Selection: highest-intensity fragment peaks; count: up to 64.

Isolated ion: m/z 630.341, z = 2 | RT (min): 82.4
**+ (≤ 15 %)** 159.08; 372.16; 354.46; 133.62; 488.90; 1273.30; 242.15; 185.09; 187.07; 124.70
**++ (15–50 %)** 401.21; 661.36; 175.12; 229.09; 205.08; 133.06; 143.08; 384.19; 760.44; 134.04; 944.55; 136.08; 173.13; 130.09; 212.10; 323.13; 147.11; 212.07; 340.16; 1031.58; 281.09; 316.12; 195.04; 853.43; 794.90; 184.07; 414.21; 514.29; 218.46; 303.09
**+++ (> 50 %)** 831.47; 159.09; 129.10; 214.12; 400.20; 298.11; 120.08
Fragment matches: 175.12 = y1; 401.21 = y3; 514.29 = y4; 661.36 = y5; 760.44 = y6; 831.47 = y7; 944.55 = y8; 1031.58 = y9; 229.09 = b2; 316.12 = b3; 384.19 = y3-NH3; 212.07 = b2-NH3; 298.11 = b3-H2O; 120.08 = Imm-F
Shortlist:
1) NNSIAVFIPER, secure, 99%
Chemical formula: C56H90N16O17
Monoisotopic mass: 1258.6670 Da
Explained intensity: 41%
From protein: Eukaryotic translation initiation factor 2A (KXV57_006282, A0A9P8NJ92)
Position in protein: 186-196
Taxon: Aspergillus fumigatus
Precursor neutral mass: 1258.667 Da
Residues whose order the peaks leave open: P9-E10

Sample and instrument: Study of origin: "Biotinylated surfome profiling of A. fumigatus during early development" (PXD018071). Biological source: Aspergillus fumigatus CEA10. The sample: strain: CEA10; extract: SDS buffer extract. Digestion of the proteins employed trypsin. The experiment used Q Exactive HF as its mass spectrometer.